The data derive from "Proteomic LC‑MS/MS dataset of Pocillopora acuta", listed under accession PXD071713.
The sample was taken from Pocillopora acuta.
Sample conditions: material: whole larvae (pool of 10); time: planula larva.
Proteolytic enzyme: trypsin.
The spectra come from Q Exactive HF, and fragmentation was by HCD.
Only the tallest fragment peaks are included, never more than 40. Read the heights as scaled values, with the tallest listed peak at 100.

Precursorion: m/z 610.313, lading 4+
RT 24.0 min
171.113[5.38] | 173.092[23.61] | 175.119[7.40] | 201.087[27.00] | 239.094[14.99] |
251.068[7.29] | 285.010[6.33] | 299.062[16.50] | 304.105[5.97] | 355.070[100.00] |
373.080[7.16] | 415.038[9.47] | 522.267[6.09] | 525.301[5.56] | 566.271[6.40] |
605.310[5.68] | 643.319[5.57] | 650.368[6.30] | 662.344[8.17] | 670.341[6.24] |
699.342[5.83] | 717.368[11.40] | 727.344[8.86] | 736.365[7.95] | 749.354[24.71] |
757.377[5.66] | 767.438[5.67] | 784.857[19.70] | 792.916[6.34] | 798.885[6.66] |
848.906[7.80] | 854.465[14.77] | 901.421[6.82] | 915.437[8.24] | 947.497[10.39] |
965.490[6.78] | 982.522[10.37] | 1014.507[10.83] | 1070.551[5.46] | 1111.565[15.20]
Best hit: AEVASSPSKDEIIEQSELSYKK
Estimated confidence: good, 90%
Modified residues: none | Elemental formula: C105H172N26O40 | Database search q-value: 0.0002 | Stretches of unproven order: A1-E2, V3-S6, P7-I13, E17-L18, S19-K22
Labelled peaks:
y4	525.301
y6	767.438
y7	854.465
y8	982.522
y9	1111.565
y16++	947.497
b2	201.087
y8-NH3	965.490
a2	173.092
int. PSKDEI	670.341